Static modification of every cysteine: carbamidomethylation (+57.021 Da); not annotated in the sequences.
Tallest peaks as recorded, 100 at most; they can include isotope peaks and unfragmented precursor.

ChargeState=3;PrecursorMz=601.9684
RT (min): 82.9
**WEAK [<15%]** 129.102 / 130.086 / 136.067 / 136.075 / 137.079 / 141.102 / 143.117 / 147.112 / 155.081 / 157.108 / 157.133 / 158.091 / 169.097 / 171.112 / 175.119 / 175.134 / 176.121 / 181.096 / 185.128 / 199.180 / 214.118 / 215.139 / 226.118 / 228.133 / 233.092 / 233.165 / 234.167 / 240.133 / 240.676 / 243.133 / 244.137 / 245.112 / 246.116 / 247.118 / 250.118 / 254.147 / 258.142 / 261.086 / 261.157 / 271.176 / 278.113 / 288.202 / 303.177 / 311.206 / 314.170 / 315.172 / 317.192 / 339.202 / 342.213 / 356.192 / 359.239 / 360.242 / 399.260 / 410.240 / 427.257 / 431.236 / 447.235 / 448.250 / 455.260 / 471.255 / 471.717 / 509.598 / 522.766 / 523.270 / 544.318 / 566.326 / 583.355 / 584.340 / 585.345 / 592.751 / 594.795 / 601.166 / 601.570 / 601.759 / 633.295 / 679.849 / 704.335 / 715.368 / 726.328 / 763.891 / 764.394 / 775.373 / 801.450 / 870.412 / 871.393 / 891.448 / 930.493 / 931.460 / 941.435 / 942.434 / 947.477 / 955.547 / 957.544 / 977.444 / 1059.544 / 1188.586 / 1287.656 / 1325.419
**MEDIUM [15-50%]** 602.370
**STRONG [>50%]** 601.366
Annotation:
  175.119 y1
  136.075 immonium Y
  240.133 PAA internal
  158.091 y1-17
  764.394 y14^2+ M+1
  715.368 y13^2+
  278.113 b2
  763.891 y14^2+
  679.849 y12^2+
  1188.586 y10
  261.086 b2-17
  1059.544 y9
  509.598 y14^3+
  250.118 a2
  544.318 y5
  431.236 y4
  157.108 y1-18
  930.493 y8
  176.121 y1 M+1
  303.177 y3
  137.079 immonium Y M+1
  1287.656 y11
  594.795 y10^2+
  801.450 y7
  339.202 PAAV internal
Interpretation: YNPAAVEEEEKLQGAR (confident, 99%)
Modifications: none | Formula: C77H122N22O28 | Monoisotopic mass: 1802.8799 Da | Bonds covered: 12 of 15 | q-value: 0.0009 | Measured neutral mass: 1802.883 Da | Residues the ladder does not order: Y1-N2, E10-K11, G14-A15

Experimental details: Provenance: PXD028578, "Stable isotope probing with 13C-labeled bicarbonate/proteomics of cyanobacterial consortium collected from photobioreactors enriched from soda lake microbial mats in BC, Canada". Sampled organism(s): Phormidium sp. OSCR. Sample conditions: material: cell pellet; treatment: 13C-bicarbonate (2% 13C); setting: stirred photobioreactor, 16:8 h light:dark. Cleaved with trypsin. Instrument: Q Exactive (fragmentation by HCD).